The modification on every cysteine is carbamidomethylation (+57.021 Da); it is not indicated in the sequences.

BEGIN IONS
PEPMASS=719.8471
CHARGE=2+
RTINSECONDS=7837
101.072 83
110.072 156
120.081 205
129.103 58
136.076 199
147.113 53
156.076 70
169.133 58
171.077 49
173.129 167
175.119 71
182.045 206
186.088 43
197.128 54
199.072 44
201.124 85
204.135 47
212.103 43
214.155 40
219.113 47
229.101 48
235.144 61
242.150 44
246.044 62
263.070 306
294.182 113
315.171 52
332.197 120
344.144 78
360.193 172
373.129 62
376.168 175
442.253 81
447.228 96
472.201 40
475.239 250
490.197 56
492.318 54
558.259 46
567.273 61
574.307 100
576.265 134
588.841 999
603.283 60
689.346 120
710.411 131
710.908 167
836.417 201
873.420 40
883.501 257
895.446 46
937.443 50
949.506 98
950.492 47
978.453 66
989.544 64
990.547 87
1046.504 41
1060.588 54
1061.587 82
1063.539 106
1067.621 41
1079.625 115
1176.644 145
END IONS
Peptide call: DM(ox)LNLFIENEGK (99%)
Chemical formula: C62H99N15O22S
Calculated mass: 1437.6810 Da
Precursor error: -0.9 ppm
Explained intensity: 27%
Backbone bonds with an ion: 9 of 11
Protein: Heat shock 70 kDa protein 4 (HSPA4, A0A1D5PPF8)
Organism: Gallus gallus
Observed mass: 1437.680 Da
Order not shown by the fragments: D1-M2, N9-E10
Fragment matches: 120.081: Imm-F, 129.103: y1-H2O, 147.113: y1, 199.072: b2-CH4SO, 204.135: y2, 263.070: b2, 315.171: y3-H2O, 447.228: y4, 490.197: b4, 558.259: y5-H2O, 576.265: y5, 603.283: b5, 689.346: y6, 836.417: y7, 949.506: y8, 1046.504: y9-NH3, 1063.539: y9, 1176.644: y10

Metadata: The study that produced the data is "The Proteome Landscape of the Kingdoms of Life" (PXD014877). Experimental condition: organism: Gallus gallus; fraction: high-pH fraction 7. Protein digestion was performed with trypsin. Fragmentation: HCD; instrument: Q Exactive.